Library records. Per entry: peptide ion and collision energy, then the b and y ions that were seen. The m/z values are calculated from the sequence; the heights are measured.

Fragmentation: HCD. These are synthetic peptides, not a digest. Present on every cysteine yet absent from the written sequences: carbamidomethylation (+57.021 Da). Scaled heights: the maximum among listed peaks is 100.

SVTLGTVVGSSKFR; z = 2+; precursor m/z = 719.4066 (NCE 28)
175.119 <8> (y1),
187.108 <24> (b2),
288.155 <49> (b3),
440.256 <16> (y8++),
458.261 <8> (b5),
519.291 <23> (y10++),
537.314 <5> (y4),
575.833 <26> (y11++),
624.346 <21> (y5),
626.356 <94> (y12++),
681.368 <89> (y6),
780.436 <100> (y7),
879.505 <53> (y8),
980.552 <34> (y9),
1037.574 <100> (y10),
1150.658 <24> (y11),
1251.706 <13> (y12)

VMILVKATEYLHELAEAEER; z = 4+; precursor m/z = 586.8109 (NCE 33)
175.119 <10> (y1),
231.116 <45> (b2),
304.162 <26> (y2),
344.200 <7> (b3),
433.204 <11> (y3),
457.284 <8> (b4),
504.241 <22> (y4),
542.257 <31> (y9++),
596.964 <25> (y15+++),
598.799 <6> (y10++),
629.986 <21> (y16+++),
633.284 <23> (y5),
667.681 <37> (y17+++),
680.331 <30> (y11++),
704.321 <40> (y6),
705.376 <100> (y18+++),
744.852 <5> (y12++),
749.056 <37> (y19+++),
764.416 <5> (b13++),
795.376 <27> (y13++),
817.405 <53> (y7),
830.894 <65> (y14++),
894.942 <73> (y15++),
944.476 <44> (y16++),
946.448 <41> (y8),
1001.018 <11> (y17++),
1083.506 <17> (y9)

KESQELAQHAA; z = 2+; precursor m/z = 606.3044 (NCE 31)
161.092 <6> (y2),
258.145 <9> (b2),
298.151 <47> (y3),
345.177 <3> (b3),
393.703 <2> (b7++),
426.210 <8> (y4),
473.235 <3> (b4),
497.247 <19> (y5),
526.262 <82> (b9++),
561.781 <50> (b10++),
602.278 <11> (b5),
610.331 <15> (y6),
715.362 <11> (b6),
739.373 <9> (y7),
786.399 <20> (b7),
867.432 <5> (y8),
914.458 <100> (b8),
954.464 <41> (y9),
1051.517 <5> (b9),
1083.506 <24> (y10)

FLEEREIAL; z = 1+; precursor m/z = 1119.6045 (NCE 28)
601.367 <33> (y5),
675.346 <29> (b5),
730.409 <100> (y6),
804.389 <12> (b6),
917.473 <11> (b7),
988.510 <20> (b8)